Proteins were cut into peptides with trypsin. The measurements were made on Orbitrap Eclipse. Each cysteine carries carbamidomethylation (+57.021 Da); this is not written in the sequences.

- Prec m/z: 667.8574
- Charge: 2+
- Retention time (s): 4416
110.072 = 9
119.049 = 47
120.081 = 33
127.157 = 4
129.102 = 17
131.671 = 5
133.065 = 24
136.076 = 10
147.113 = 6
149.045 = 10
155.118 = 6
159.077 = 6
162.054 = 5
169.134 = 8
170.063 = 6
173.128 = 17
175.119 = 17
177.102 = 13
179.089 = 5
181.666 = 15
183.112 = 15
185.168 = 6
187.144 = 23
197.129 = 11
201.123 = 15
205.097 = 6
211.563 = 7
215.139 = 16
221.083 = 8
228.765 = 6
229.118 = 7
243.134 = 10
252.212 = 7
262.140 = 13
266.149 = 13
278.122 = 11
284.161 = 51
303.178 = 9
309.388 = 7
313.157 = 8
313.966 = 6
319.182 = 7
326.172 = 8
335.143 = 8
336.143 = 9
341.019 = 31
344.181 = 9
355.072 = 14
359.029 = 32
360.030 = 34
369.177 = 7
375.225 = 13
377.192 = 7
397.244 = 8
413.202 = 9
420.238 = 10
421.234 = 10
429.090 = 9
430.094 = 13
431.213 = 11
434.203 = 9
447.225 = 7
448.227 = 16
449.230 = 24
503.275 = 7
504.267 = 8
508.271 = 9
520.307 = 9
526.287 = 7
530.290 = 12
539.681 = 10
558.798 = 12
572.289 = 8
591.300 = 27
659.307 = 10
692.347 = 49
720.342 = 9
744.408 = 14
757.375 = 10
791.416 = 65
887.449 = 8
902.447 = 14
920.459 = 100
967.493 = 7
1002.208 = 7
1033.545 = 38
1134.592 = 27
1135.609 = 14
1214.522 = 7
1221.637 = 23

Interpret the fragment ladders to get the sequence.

Precursor record: m/z 667.8574 | charge 2+ | neutral mass 1333.700 Da.

The y series goes from the C-terminus, and its starting value is water plus a proton (19.018):
y1 147.113: +128.095 = K
y2 262.140: +115.027 = D
y3 375.225: +113.085 = L/I
y4 504.267: +129.042 = E
y5 591.300: +87.033 = S
y6 692.347: +101.047 = T
y7 791.416: +99.069 = V
y8 920.459: +129.043 = E
y9 1033.545: +113.086 = L/I
y10 1134.592: +101.047 = T
The whole peptide (MH+) lies 200.12 above the last y ion, matching a gap, perhaps L/I + S, or T + V

The b series goes from the N-terminus, and its starting value is a proton (1.007):
b2 201.123: +200.116 = a gap, perhaps L/I + S, or T + V
b? 744.408: +543.285 = residues not identified by this step

Combined: {200.116}TLEVTSELDK. These steps give only the mass of each gap. Any L could be I.

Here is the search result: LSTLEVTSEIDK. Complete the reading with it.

LS accounts for the 200.116 gap (calc. 200.116).
Whole peptide: calculated 1333.698 Da, measured 1333.700.

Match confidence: high
Annotation: y1 147.113; y2 262.140; y3 375.225; y4 504.267; y5 591.300; y6 692.347; y7 791.416; y8 920.459; y9 1033.545; y10 1134.592; b2 201.123; b7 744.408; y1-H2O 129.102; y8-H2O 902.447; y9-H2O++ 508.271; y10-H2O++ 558.798; b2-H2O 183.112; b3-H2O 284.161; b4-H2O 397.244; b5-H2O 526.287; a2 173.128; int(TLE-H2O) 326.172; int(TLE) 344.181; int(STLE) 431.213